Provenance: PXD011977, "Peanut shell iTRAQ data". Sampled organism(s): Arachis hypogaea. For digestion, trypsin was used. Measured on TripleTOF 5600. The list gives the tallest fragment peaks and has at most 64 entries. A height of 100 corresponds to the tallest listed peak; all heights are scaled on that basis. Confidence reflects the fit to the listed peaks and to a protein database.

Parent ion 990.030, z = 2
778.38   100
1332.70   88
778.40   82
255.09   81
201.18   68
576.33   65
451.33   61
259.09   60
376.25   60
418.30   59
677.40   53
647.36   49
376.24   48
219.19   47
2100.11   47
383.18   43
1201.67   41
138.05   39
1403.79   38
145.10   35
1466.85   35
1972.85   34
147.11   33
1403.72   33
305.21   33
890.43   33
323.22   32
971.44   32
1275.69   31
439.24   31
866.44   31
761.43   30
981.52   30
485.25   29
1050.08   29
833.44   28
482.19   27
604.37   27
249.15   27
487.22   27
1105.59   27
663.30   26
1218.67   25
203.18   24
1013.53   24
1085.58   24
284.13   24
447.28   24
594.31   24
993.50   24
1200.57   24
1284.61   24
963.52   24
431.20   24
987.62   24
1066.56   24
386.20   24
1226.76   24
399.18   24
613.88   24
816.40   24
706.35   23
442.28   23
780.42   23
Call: (itraq8)-AAEAGGLLVDAMINSSR 99%
Modifications: an iTRAQ 8-plex tag on the N-terminus
Matched intensity: 25%
Cleavages seen: 9 of 16
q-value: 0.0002
Residues the ladder does not order: L8-D10, A11-M12, I13-R17
Annotation: 376.25 b1, 431.20 int(DAMI), 447.28 b2, 576.33 b3, 647.36 b4, 778.38 y7, 981.52 prec-NH3^2, 1105.59 y10, 1201.67 b10, 1218.67 y11, 1275.69 y12, 1332.70 y13, 1403.72 b12